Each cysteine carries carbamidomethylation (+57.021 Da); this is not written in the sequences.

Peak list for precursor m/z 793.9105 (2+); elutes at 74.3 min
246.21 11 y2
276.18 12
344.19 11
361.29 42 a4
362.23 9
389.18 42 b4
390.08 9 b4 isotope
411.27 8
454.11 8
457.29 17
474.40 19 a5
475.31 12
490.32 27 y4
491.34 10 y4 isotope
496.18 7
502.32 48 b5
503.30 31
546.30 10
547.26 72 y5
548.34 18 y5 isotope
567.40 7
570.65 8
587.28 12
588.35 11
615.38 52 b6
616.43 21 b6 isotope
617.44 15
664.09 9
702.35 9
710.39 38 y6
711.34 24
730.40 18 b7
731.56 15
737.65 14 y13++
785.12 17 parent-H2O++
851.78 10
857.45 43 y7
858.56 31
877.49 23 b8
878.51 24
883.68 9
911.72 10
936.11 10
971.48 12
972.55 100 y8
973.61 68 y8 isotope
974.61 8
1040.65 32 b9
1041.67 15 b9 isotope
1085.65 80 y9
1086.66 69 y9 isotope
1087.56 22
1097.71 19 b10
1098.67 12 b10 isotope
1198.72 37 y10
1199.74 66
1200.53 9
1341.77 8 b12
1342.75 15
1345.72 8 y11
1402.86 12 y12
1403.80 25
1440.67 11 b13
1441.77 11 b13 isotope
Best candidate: IAGFLLDFYGN[Deamidated]EVK
Confidence: highly likely
PTMs: deamidation on N11; Theoretical neutral mass: 1585.8028 Da; Mass error: +2.3 ppm

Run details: Biological source: Cutibacterium granulosum DSM 20700. Cleavage enzyme: trypsin. Instrument = Orbitrap Fusion Lumos; fragmentation = CID. Fragments were measured at unit resolution, so match them within 0.5 m/z.